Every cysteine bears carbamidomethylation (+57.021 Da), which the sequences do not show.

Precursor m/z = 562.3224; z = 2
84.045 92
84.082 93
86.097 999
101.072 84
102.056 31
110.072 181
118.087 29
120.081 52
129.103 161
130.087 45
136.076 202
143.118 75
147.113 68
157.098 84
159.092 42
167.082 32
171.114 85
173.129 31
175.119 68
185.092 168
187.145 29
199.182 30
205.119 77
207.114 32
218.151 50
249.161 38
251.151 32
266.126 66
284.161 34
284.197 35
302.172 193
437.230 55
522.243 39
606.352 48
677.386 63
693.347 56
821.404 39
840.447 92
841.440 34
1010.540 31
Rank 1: IGIYASTTVAK (confidence 0.99)
Modified residues: none; Formula: C51H86N12O16; Calculated mass: 1122.6285 Da; Precursor error: +1.6 ppm; Intensity explained: 61%; Bond coverage: 6 of 10; Protein match: Putative ABC-type transport system, ATPase and permease component (NITMOv2_4294, A0A0K2GIB1); Location: 374-384; Protein's organism: Nitrospira moscoviensis; Residues whose order the peaks leave open: I1-G2, S6-V9
Peak assignments: 84.08 imm. K-NH3; 86.10 imm. L/I; 129.10 y(1)-H2O; 130.09 y(1)-NH3; 136.08 imm. Y; 143.12 a(2); 147.11 y(1); 171.11 b(2); 218.15 y(2); 284.16 int TTV-H2O; 284.20 b(3); 302.17 int TTV; 606.35 y(6); 677.39 y(7); 840.45 y(8)

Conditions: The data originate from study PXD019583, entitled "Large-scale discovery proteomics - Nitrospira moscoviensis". Organism: Nitrospira moscoviensis. The protease here was trypsin. Run on Q Exactive.